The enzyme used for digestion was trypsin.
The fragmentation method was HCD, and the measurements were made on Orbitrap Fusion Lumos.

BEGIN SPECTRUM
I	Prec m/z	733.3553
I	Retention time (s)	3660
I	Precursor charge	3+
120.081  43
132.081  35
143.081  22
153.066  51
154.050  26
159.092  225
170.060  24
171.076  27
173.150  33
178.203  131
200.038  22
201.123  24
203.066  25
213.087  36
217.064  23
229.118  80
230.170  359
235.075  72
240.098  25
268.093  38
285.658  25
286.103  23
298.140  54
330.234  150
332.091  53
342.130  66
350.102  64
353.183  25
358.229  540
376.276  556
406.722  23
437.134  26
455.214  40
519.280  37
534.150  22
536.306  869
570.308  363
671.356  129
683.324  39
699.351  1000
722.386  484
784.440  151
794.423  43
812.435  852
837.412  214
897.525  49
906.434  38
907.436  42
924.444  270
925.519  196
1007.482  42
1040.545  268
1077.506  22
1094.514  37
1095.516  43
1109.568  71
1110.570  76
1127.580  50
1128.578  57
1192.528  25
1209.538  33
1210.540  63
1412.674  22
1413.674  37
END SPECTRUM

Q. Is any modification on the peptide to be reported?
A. Yes: a TMT 6/10/11-plex tag on the N-terminus, oxidation on M9, carbamidomethylation on C13 and a TMT 6/10/11-plex tag on K14.

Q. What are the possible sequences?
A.
- (tmt)-QPDELLDSM(ox)SDWC(cam)K(tmt) - 99%

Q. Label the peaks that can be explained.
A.
- imm(W), 159.092
- int(LD-CO), 201.123
- int(DS), 203.066
- int(PD), 213.087
- int(SM(ox)-H2O), 217.064
- int(LD), 229.118
- whole tag, 230.170
- int(SM(ox)), 235.075
- a(1), 330.234
- int(DSM(ox)-H2O), 332.091
- int(PDE), 342.130
- int(DSM(ox)), 350.102
- y(3)-NH3 2+, 353.183
- b(1), 358.229
- y(1), 376.276
- int(DSM(ox)S), 437.134
- int(PDEL), 455.214
- y(2)-NH3, 519.280
- y(2), 536.306
- b(3), 570.308
- a(4), 671.356
- int(PDELLD), 683.324
- b(4), 699.351
- y(3), 722.386
- a(5), 784.440
- b(5)-H2O, 794.423
- b(5), 812.435
- y(4), 837.412
- a(6), 897.525
- y(5)-H2O, 906.434
- y(5)-H2O iso1, 907.436
- y(5), 924.444
- b(6), 925.519
- y(6)-CH4SO, 1007.482
- b(7), 1040.545
- y(7)-CH4SO, 1094.514
- y(7)-CH4SO iso1, 1095.516
- b(8)-H2O, 1109.568
- b(8)-H2O iso1, 1110.570
- b(8), 1127.580
- b(8) iso1, 1128.578
- y(8)-CH4SO, 1209.538
- b(11)-CH4SO, 1412.674
- b(11)-CH4SO iso1, 1413.674

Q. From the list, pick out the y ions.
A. y1, y2, y3, y4 and y5.

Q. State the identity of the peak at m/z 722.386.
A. m/z 722.386: y(3), the last 3 residues (WCK), charge 1+.

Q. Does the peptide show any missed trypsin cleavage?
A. None.

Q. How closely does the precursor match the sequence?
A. Error in ppm: +0.2 (calculated m/z 733.3552).